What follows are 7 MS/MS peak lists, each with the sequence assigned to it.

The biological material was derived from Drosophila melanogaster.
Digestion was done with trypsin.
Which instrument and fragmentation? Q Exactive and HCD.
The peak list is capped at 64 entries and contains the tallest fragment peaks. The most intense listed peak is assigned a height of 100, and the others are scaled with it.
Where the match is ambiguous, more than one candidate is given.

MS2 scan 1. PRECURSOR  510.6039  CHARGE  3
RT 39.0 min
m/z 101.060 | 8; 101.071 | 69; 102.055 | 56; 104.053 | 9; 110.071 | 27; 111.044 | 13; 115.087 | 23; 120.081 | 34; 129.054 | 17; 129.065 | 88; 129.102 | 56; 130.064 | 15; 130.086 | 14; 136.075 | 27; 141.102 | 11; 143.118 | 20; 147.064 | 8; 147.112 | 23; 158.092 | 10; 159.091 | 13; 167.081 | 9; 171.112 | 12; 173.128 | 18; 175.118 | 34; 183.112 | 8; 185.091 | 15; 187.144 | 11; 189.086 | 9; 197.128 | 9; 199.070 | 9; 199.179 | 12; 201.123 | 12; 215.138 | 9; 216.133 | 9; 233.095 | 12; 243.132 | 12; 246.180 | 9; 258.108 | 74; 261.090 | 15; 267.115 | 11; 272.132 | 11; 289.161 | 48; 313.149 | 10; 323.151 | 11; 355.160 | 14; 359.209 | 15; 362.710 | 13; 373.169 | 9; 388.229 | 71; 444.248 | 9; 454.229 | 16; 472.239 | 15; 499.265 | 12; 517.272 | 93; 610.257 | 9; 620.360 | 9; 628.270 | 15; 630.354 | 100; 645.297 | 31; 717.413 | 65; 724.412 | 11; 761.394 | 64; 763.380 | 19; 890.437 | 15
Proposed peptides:
#1 SKWDQPAPSSTVVK	0.99
Formula: C68H108N18O22 | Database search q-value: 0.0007
Assignments:
  101.07 Q immonium
  129.10 y1-18
  130.09 y1-17
  147.11 y1
  159.09 W immonium
  173.13 y3^2
  215.14 y4-17^2
  216.13 b2
  246.18 y2
  323.15 b5^2
  359.21 y7^2
  620.36 y6
  628.27 b5-17
  645.30 b5
  717.41 y7

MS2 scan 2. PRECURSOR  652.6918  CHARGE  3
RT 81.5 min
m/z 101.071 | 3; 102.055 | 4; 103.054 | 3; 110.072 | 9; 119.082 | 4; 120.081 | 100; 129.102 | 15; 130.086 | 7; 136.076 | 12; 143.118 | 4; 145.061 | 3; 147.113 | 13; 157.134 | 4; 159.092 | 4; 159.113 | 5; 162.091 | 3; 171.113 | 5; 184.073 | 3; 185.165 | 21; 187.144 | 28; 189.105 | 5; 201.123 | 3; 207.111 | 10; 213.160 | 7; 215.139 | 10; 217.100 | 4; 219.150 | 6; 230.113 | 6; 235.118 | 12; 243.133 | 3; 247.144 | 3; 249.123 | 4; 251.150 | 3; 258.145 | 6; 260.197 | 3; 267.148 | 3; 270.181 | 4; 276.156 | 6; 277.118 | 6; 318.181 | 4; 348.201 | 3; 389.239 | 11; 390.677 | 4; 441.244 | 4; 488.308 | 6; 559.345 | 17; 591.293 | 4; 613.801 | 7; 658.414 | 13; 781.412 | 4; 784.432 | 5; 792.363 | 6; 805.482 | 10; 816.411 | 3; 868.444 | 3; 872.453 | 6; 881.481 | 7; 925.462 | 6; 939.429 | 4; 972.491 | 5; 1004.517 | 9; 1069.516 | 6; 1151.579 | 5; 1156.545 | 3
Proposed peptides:
#1 VLPHLQDSGGFFVAVLEK	0.99
Formula: C92H142N22O25 | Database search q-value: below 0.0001
Assignments:
  101.07 Q immonium
  102.06 E immonium
  110.07 H immonium
  120.08 F immonium
  129.10 y1-18
  130.09 y1-17
  143.12 VA-28 internal
  145.06 SG internal
  147.11 y1
  171.11 VA internal
  185.17 a2
  213.16 b2
  215.14 LE-28 internal
  219.15 FV-28 internal
  235.12 PH internal
  243.13 LE internal
  247.14 FV internal
  251.15 HL internal
  258.15 y2-18
  270.18 VAV internal
  276.16 y2
  318.18 FVA internal
  348.20 LPH internal
  389.24 y3
  488.31 y4
  559.35 y5
  658.41 y6
  805.48 y7
  872.45 y16^2
  1004.52 b10
  1151.58 b11

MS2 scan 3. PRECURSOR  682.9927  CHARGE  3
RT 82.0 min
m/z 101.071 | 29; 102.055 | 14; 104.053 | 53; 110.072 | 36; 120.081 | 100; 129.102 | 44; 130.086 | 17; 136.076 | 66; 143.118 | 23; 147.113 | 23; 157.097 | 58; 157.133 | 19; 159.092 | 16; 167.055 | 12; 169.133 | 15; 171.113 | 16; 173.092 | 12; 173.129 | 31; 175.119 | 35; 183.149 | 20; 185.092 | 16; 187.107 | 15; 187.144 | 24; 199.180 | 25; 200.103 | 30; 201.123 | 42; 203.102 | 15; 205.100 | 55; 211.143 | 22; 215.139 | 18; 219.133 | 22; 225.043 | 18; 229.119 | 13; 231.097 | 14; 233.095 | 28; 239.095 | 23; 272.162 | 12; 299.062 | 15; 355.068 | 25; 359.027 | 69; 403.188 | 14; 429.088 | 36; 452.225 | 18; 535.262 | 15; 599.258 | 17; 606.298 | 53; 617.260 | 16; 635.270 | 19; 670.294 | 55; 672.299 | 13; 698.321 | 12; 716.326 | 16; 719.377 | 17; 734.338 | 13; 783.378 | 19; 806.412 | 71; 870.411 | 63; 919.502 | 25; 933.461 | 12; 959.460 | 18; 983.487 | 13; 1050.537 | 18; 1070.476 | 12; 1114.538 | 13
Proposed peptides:
#1 TMTTEAVAQMLSIAM[Oxidation]YNR	0.99
Formula: C85H143N23O29S3 | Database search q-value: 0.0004
Assignments:
  101.07 Q immonium
  102.06 E immonium
  104.05 M immonium
  136.08 Y immonium
  175.12 y1
  205.10 a2
  233.10 b2
  272.16 SIA internal
  452.23 y3
  535.26 y4-64
  599.26 y4
  606.30 y5-64
  617.26 b6-18
  635.27 b6
  670.29 y5
  716.33 b7-18
  719.38 y6-64
  734.34 b7
  783.38 y6
  806.41 y7-64
  870.41 y7
  919.50 y8-64
  983.49 y8
  1050.54 y9-64
  1114.54 y9

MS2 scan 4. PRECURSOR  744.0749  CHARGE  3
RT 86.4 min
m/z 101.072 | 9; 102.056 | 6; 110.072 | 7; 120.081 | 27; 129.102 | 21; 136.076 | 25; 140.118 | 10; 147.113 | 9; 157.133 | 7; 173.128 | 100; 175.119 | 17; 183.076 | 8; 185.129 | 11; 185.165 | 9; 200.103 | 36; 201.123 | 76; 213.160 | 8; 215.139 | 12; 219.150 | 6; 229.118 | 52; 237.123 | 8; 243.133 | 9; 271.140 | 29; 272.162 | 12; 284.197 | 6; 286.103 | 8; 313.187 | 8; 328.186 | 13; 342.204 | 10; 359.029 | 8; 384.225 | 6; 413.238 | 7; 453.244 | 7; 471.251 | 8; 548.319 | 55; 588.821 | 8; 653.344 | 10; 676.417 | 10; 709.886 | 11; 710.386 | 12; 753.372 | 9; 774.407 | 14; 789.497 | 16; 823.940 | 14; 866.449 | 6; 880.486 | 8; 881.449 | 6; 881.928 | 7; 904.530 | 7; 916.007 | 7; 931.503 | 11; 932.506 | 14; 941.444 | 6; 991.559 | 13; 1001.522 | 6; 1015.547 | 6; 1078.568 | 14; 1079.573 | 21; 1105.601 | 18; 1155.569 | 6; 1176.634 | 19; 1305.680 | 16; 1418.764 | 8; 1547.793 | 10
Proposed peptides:
#1 SIAQALVELEANSDLKPYLR	0.99
Formula: C99H164N26O32 | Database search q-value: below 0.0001
Assignments:
  101.07 Q immonium
  102.06 E immonium
  136.08 Y immonium
  157.13 IA-28 internal
  173.13 a2
  175.12 y1
  185.13 IA internal
  185.17 LV-28 internal
  200.10 AQ internal
  201.12 b2
  213.16 LV internal
  215.14 EL-28 internal
  229.12 VE internal
  243.13 EL internal
  271.14 AQA internal
  272.16 b3
  284.20 ALV internal
  313.19 IAQ internal
  342.20 LVE internal
  384.23 IAQA internal
  413.24 ALVE internal
  453.24 b5-18
  471.25 b5
  548.32 y4
  588.82 y10^2
  653.34 y11^2
  676.42 y5
  709.89 y12^2
  710.39 y12^2 13C
  774.41 y13^2
  789.50 y6
  823.94 y14^2
  880.49 y15^2
  904.53 y7
  916.01 y16^2
  991.56 y8
  1015.55 y18^2
  1105.60 y9
  1176.63 y10
  1305.68 y11
  1418.76 y12
  1547.79 y13

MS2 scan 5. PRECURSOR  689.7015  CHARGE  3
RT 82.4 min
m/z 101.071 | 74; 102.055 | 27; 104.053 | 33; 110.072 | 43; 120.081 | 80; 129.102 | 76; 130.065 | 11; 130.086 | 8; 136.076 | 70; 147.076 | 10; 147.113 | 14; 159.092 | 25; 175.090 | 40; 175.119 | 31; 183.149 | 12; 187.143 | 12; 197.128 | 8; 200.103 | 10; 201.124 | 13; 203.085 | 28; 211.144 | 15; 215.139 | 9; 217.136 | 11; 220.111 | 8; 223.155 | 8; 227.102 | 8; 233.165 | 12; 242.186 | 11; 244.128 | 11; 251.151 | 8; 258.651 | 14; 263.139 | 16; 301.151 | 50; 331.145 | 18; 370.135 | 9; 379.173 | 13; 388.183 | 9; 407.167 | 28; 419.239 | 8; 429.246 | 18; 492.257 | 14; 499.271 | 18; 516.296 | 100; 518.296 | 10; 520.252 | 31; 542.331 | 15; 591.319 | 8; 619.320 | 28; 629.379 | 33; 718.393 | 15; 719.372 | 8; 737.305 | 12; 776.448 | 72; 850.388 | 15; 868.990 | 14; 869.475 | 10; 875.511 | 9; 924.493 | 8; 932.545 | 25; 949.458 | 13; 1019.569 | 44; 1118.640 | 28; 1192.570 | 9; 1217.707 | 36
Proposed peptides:
#1 MAQPGDHIVVSGVFLPLMR	0.99
Formula: C93H151N25O24S2 | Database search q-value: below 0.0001
Assignments:
  101.07 Q immonium
  104.05 M immonium
  110.07 H immonium
  120.08 F immonium
  175.09 a2
  175.12 y1
  183.15 LP-28 internal
  200.10 AQ internal
  203.09 b2
  211.14 LP internal
  223.16 HI-28 internal
  244.13 VSG internal
  251.15 HI internal
  258.65 y4^2
  331.15 b3
  407.17 PGDH internal
  419.24 y3
  499.27 y4-17
  516.30 y4
  520.25 PGDHI internal
  619.32 PGDHIV internal
  629.38 y5
  737.31 b7
  776.45 y6
  850.39 b8
  875.51 y7
  924.49 y17-17^2
  932.55 y8
  949.46 b9
  1019.57 y9
  1118.64 y10
  1192.57 b12
  1217.71 y11

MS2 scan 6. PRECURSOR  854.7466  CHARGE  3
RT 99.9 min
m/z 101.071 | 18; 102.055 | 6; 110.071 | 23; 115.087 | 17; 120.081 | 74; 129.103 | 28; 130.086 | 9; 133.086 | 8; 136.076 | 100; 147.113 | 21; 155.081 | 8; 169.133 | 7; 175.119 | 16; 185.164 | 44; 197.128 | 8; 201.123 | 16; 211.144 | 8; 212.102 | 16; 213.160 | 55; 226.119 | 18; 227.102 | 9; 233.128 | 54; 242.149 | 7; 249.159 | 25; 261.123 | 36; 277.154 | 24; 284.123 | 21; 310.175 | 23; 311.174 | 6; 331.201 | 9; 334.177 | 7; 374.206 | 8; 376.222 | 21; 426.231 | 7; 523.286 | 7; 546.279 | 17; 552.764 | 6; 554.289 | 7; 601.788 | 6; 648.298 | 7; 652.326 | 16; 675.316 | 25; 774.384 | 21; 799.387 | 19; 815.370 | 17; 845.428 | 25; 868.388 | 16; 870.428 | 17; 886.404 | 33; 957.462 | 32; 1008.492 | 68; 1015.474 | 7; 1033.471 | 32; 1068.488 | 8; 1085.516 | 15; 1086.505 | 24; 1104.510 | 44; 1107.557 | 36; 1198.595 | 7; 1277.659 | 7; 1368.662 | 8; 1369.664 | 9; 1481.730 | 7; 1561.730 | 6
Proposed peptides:
#1 EFATHTGAAFAPYLQSAFENVYK	0.99
Formula: C120H168N28O35 | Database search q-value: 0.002
Assignments:
  101.07 Q immonium
  102.06 a1
  110.07 H immonium
  120.08 F immonium
  129.10 y1-18
  130.09 y1-17
  136.08 Y immonium
  147.11 y1
  233.13 PY-28 internal
  242.15 LQ internal
  249.16 YL-28 internal
  261.12 PY internal
  277.15 YL internal
  310.18 y2
  374.21 PYL internal
  523.29 y4
  552.76 b11^2
  652.33 y5
  799.39 y6
  815.37 b8
  868.39 b9-18
  870.43 y7
  886.40 b9
  957.46 y8
  1015.47 b10-18
  1033.47 b10
  1068.49 y9-17
  1085.52 y9
  1086.51 b11-18
  1104.51 b11
  1198.60 y10

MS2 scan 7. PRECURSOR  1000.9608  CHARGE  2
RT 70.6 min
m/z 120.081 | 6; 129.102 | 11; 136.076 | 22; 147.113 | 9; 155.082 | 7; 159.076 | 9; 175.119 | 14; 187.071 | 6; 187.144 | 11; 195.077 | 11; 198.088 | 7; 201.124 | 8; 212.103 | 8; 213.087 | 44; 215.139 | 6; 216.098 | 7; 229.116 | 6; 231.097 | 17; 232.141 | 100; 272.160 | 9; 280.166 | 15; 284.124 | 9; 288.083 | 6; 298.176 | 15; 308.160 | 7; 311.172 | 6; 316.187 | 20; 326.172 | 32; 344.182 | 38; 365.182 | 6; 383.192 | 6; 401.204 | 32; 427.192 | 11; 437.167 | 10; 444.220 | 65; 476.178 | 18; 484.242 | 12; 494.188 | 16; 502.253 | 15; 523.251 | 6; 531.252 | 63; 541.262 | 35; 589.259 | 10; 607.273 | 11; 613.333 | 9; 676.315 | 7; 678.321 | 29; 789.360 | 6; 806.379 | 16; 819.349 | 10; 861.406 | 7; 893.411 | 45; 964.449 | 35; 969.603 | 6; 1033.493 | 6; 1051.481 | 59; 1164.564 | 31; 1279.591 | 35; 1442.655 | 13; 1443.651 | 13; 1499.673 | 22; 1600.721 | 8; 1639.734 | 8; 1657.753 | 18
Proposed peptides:
#1 [Acetyl]-STIGTGYDLSASQFSPDGR	0.99
Formula: C85H129N23O33 | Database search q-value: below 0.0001
Assignments:
  120.08 F immonium
  136.08 Y immonium
  159.08 GT internal
  175.12 y1
  187.14 TI-28 internal
  198.09 SQ-18 internal
  201.12 LS internal
  213.09 b2-18
  215.14 TI internal
  216.10 SQ internal
  229.12 DL internal
  231.10 b2
  232.14 y2
  272.16 TIG internal
  316.19 a3
  326.17 b3-18
  344.18 b3
  383.19 b4-18
  401.20 b4
  427.19 y4-17
  437.17 TGYD internal
  444.22 y4
  484.24 b5-18
  502.25 b5
  531.25 y5
  541.26 b6-18
  678.32 y6
  789.36 y7-17
  806.38 y7
  819.35 b8-18
  893.41 y8
  964.45 y9
  1051.48 y10
  1164.56 y11
  1279.59 y12
  1442.66 y13
  1443.65 y13 13C
  1499.67 y14
  1600.72 y15
  1639.73 y16-18
  1657.75 y16